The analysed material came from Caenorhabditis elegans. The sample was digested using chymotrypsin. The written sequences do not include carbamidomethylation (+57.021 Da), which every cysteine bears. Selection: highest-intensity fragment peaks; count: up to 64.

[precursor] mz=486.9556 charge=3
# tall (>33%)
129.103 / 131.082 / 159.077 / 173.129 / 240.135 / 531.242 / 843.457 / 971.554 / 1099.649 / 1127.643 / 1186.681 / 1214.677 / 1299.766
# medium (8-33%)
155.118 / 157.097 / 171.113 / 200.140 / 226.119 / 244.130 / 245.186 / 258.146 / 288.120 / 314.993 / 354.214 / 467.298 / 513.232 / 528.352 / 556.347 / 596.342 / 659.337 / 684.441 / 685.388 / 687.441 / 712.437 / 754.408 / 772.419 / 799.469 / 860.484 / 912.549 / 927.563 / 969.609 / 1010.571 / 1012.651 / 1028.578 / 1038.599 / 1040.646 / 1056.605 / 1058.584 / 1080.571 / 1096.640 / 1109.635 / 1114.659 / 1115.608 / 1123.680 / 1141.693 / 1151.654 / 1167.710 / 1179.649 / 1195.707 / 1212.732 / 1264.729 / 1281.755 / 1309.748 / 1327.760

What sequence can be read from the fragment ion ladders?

Precursor (3+) at m/z 486.9556: neutral mass 1457.845 Da.

b ions in order from the N-terminus, measured from a proton (1.007):
b2 159.077: +158.070 = a gap consistent with A + S, or G + T
b3 288.120: +129.043 = E
b5 531.242: +243.122 = a gap consistent with D + K, or R + S
b6 659.337: +128.095 = K
b7 772.419: +113.082 = L/I
b8 843.457: +71.038 = A
b9 971.554: +128.097 = K
b10 1028.578: +57.024 = G
b11 1127.643: +99.065 = V
b12 1214.677: +87.034 = S
b13 1327.760: +113.083 = L/I
Remaining mass between the last b ion and MH+ - H2O: 113.08 = L/I

That gives [158.070]E[243.122]KLAKGVSLL; these steps do not settle the rest. Mass does not tell L from I, so L stands for either.

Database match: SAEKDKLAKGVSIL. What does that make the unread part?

SA weighs 158.069, for the gap of 158.070.
KD weighs 243.122, for the gap of 243.122.
Its calculated mass is 1457.845 Da, and the precursor gives 1457.845.

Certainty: 99%
Matched peaks:
ion	m/z
a2	131.082
b2	159.077
internal GVS-18	226.119
internal GVS	244.130
y2	245.186
b3	288.120
b5-18	513.232
b5	531.242
b6	659.337
y7	687.441
b7-18	754.408
b7	772.419
b8	843.457
b9	971.554
b10-18	1010.571
b10	1028.578
a11	1099.649
b11-18	1109.635
b11	1127.643
a12	1186.681
b12	1214.677
a13	1299.766
b13-18	1309.748
b13	1327.760